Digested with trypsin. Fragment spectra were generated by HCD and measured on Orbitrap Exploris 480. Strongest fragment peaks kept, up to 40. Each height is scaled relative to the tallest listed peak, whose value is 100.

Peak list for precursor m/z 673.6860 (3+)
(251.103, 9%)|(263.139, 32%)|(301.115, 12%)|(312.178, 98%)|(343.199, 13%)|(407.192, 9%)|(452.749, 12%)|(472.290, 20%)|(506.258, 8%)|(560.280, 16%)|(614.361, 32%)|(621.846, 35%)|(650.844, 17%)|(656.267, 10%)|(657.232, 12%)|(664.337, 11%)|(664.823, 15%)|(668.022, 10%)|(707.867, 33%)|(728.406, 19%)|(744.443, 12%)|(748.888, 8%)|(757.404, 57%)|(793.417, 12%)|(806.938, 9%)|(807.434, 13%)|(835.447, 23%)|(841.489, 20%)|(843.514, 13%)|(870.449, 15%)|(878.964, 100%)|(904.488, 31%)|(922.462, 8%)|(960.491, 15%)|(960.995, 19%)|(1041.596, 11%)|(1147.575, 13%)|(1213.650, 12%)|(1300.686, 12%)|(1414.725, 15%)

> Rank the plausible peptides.
VYSGVVNSGDTVLNPVKDR - confident

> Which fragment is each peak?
{"251.103": "int YS", "263.139": "b2", "343.199": "int VKD", "407.192": "b4", "506.258": "b5", "614.361": "y5", "650.844": "y12²⁺", "707.867": "y13²⁺", "728.406": "y6", "748.888": "y14-NH3²⁺", "757.404": "y14²⁺", "806.938": "y15²⁺", "807.434": "y15²⁺ isotope", "835.447": "y16²⁺", "841.489": "y7", "870.449": "y17-NH3²⁺", "878.964": "y17²⁺", "960.491": "y18²⁺", "960.995": "y18²⁺ isotope", "1041.596": "y9", "1213.650": "y11", "1300.686": "y12", "1414.725": "y13"}

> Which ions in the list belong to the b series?
b2, b4 and b5.

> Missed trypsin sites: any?
The number of missed sites is 1: after K17.

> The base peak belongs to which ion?
Ion: y17²⁺. m/z: 878.964. Corresponds to the last 17 residues (SGVVNSGDTVLNPVKDR), charge 2+.

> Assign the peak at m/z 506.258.
m/z 506.258 is due to b5, that is, the first 5 residues (VYSGV), charge 1+.